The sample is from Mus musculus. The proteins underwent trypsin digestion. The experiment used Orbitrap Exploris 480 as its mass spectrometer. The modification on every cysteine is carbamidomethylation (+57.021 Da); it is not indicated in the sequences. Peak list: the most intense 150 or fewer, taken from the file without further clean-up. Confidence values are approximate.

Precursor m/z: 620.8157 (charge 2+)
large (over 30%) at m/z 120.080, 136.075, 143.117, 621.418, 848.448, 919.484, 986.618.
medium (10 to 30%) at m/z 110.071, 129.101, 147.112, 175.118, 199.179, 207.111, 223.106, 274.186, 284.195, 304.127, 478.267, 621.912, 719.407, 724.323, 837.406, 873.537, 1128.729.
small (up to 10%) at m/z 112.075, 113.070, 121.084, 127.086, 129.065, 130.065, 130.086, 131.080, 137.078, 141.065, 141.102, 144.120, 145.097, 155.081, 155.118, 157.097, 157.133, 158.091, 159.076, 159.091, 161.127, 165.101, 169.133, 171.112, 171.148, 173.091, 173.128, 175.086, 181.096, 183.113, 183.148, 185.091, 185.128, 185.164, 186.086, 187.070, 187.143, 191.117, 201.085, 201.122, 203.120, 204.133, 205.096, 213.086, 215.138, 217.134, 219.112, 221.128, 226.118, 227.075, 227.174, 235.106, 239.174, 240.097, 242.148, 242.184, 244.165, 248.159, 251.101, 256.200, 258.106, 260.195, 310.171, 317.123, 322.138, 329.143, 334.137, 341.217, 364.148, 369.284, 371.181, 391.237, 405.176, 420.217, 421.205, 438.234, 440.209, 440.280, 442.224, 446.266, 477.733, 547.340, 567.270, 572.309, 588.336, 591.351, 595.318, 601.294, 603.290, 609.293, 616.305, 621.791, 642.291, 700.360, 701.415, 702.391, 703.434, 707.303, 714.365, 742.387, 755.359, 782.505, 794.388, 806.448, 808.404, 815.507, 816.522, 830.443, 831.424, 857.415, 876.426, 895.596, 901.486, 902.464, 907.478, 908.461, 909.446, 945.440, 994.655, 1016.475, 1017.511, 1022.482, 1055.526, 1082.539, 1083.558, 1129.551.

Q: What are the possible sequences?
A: ASYAEQLSMLK [0.99]

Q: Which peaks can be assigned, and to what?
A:
| m/z | ion |
|---|---|
| 147.112 | y1+ |
| 260.195 | y2+ |
| 391.237 | y3+ |
| 478.267 | y4+ |
| 591.351 | y5+ |
| 719.407 | y6+ |
| 848.448 | y7+ |
| 919.484 | y8+ |
| 1082.539 | y9+ |
| 159.076 | b2+ |
| 322.138 | b3+ |
| 129.101 | y1-H2O+ |
| 130.086 | y1-NH3+ |
| 242.184 | y2-H2O+ |
| 830.443 | y7-H2O+ |
| 831.424 | y7-NH3+ |
| 901.486 | y8-H2O+ |
| 902.464 | y8-NH3+ |
| 141.065 | b2-H2O+ |
| 304.127 | b3-H2O+ |
| 131.080 | a2+ |
| 329.143 | int. AEQ |
| 364.148 | int. YAE |
| 442.224 | int. AEQL |
| 136.075 | Imm-Y |
| 137.078 | Imm-Y 13C |

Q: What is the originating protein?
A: Nuclear mitotic apparatus protein 1 (Numa1, E9Q7G0), residues 1427 to 1437.

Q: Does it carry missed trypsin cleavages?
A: No site was missed.